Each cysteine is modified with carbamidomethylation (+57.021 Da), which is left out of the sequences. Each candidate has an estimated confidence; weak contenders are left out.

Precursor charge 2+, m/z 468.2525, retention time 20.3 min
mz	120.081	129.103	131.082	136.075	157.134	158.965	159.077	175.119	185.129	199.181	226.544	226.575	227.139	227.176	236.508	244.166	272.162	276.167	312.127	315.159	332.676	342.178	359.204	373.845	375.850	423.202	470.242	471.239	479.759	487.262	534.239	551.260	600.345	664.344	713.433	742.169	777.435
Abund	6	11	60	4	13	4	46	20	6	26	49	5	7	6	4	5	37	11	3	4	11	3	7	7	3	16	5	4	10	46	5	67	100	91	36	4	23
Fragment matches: 131.08 a2; 157.13 internal AI-28; 159.08 b2; 175.12 y1; 185.13 internal AI; 199.18 internal IL-28; 227.18 internal IL; 244.17 a3; 272.16 b3; 276.17 y2; 332.68 y5(2+); 359.20 y3-64; 423.20 y3; 487.26 y4-64; 534.24 y4-17; 551.26 y4; 600.35 y5-64; 664.34 y5; 713.43 y6-64; 777.44 y6
Best match: SAILQM(ox)TR (0.99)
Modified residues: oxidation on M6; Formula: C38H70N12O13S; Monoisotopic mass: 934.4906 Da; Precursor error: -0.2 ppm; Intensity explained: 83%; Protein: NAD-binding protein (FOMPIDRAFT_134270, S8G6S7); Observed mass: 934.490 Da

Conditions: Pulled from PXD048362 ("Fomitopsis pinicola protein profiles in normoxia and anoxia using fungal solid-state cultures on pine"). The sample was obtained from Fomitopsis pinicola. The enzyme used for digestion was trypsin. The peptides were measured on Orbitrap Exploris 480.